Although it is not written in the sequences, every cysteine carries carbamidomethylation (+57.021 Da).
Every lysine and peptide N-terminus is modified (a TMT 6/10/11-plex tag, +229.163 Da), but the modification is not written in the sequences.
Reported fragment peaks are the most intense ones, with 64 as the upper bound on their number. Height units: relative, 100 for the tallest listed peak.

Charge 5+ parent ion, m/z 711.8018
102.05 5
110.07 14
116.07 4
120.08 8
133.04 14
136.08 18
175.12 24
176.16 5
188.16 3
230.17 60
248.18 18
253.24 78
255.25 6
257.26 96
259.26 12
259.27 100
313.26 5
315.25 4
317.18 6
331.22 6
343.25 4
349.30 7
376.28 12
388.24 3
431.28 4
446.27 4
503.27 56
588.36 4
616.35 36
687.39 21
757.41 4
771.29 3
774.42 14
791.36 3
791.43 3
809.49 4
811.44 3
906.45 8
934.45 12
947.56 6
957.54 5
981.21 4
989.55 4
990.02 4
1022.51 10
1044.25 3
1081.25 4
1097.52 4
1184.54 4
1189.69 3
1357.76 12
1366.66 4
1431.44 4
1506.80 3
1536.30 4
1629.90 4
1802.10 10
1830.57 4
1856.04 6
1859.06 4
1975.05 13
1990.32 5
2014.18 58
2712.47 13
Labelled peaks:
* 175.12 = y1
* 947.56 = y6
* 1189.69 = y8
* 809.49 = y10(2+)
* 1802.10 = y12
* 2014.18 = y14
* 331.22 = b1
* 388.24 = b2
* 503.27 = b3
* 616.35 = b4
* 687.39 = b5
* 774.42 = b6
* 934.45 = b7
* 1097.52 = b8
* 1184.54 = b9
* 588.36 = a4
* 906.45 = a7
* 102.05 = imm(E)
* 133.04 = imm(C(cam))
* 136.08 = imm(Y)
* 230.17 = whole tag
Possible peptides:
1. TGDIASCYSKPDLAAKELGWKATR, 0.99
Mass error: -0.3 ppm; Matched intensity: 42%; Backbone bonds with an ion: 15 of 23; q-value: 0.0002; Taxon: Mytilus galloprovincialis; Neutral mass: 3553.973 Da; Residues whose order the peaks leave open: P11-D12, L13-A14, A15-K16, E17-L18, G19-T23

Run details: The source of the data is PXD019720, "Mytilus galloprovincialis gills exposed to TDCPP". Sample from Mytilus galloprovincialis. The sample: run type: fraction series; material: gills; mixed conditions: control, solvent control (acetone) and TDCPP 10 µg/L at 7 and 28 days; extract: high pH reversed-phase peptide fraction; fraction: fraction 7. Proteolysis: trypsin. The data come from LTQ Orbitrap Elite.